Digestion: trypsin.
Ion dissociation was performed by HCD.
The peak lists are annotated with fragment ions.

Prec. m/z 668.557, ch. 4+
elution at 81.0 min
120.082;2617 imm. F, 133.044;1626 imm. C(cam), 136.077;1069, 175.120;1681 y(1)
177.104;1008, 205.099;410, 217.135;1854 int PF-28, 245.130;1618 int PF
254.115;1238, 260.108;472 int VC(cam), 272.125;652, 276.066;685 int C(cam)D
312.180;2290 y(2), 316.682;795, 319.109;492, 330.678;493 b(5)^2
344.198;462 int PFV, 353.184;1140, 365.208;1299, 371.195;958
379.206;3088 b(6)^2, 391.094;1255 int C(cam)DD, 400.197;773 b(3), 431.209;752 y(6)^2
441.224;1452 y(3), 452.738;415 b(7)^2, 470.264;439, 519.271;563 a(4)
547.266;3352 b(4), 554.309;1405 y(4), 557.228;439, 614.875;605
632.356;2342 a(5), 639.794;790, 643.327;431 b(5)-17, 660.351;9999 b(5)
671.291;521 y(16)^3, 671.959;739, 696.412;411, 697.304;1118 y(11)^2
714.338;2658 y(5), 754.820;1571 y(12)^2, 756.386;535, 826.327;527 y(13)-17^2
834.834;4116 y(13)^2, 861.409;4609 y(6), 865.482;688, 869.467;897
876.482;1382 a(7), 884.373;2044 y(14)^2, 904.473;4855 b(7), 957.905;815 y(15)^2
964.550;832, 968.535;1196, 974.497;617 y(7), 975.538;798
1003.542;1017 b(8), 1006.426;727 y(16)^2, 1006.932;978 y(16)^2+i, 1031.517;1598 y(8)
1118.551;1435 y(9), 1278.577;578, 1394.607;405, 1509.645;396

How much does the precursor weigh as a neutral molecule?
The neutral mass is 2670.199 Da, from (m/z − 1.00728) × 4.

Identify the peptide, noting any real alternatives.
QRDFLPFVC(cam)DDC(cam)SGIFC(cam)LEHR
Match probability: 99%

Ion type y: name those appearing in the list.
y1, y2, y3, y4, y5, y6, y7, y8, y9, y11, y12, y13, y14, y15 and y16.